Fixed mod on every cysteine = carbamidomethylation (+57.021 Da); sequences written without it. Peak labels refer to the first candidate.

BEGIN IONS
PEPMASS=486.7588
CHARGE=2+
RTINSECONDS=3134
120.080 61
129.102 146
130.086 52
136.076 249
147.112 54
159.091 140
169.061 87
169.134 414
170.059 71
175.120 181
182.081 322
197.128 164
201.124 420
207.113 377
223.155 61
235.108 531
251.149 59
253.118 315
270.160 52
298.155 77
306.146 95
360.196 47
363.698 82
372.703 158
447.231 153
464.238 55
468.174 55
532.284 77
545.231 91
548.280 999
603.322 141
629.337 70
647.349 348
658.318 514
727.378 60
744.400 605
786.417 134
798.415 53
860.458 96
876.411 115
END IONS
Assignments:
ion	m/z
y1	175.120
y3	360.196
y4	447.231
y5	548.280
y6	647.349
y7	744.400
y7²⁺	372.703
y6-H2O	629.337
y7-NH3	727.378
y7-H2O²⁺	363.698
a2	201.124
int(PV-CO)	169.134
int(PV)	197.128
Rank 1: DIPVTSANR, 99%
Modifications: none | Chemical formula: C40H69N13O15 | Monoisotopic mass: 971.5036 Da | Mass error: -0.6 ppm | Bonds covered: 6 of 8 | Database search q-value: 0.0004 | From protein: Ubiquitin-protein ligase E3C (UBE3C, Q15386) | Species: Homo sapiens

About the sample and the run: Biological source: Homo sapiens. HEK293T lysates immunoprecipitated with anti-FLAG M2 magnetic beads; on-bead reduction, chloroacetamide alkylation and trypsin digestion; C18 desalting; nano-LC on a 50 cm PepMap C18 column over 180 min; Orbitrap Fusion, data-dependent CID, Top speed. Sample details: strain: HEK293T; material: cells; genotype: 3x-FLAG-viperin overexpression; treatment: anti-FLAG pull-down; extract: anti-FLAG immunoprecipitation. Peptides were produced with trypsin as the protease. The peptide ions were fragmented by HCD; the mass spectrometer was Orbitrap Fusion.